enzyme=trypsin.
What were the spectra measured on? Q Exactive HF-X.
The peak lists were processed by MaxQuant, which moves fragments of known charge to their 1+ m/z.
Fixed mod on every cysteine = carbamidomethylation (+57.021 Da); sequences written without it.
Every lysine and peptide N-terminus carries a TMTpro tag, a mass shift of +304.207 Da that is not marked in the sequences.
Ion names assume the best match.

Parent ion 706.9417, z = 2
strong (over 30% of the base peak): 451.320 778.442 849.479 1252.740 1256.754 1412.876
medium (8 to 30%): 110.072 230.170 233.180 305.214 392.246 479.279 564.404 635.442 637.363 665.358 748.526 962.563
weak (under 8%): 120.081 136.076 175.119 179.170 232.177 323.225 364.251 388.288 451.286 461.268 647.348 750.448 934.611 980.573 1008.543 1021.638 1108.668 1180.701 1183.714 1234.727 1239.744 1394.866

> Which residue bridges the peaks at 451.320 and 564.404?
Delta = 113.084; match: leucine or isoleucine (L/I) (residue mass 113.084).

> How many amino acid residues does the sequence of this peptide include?
The peptide is 7 residues long.

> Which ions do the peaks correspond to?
[(451.320, "y1+"), (564.404, "y2+"), (635.442, "y3+"), (748.526, "y4+"), (934.611, "y5+"), (1021.638, "y6+"), (392.246, "b1+"), (479.279, "b2+"), (665.358, "b3+"), (778.442, "b4+"), (849.479, "b5+"), (962.563, "b6+"), (461.268, "b2-H2O+"), (647.348, "b3-H2O+"), (364.251, "a1+"), (451.286, "a2+"), (637.363, "a3+"), (750.448, "a4+"), (1412.876, "prec+"), (305.214, "cleaved tag")]

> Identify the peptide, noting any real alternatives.
SSWLALK
Probability: 0.99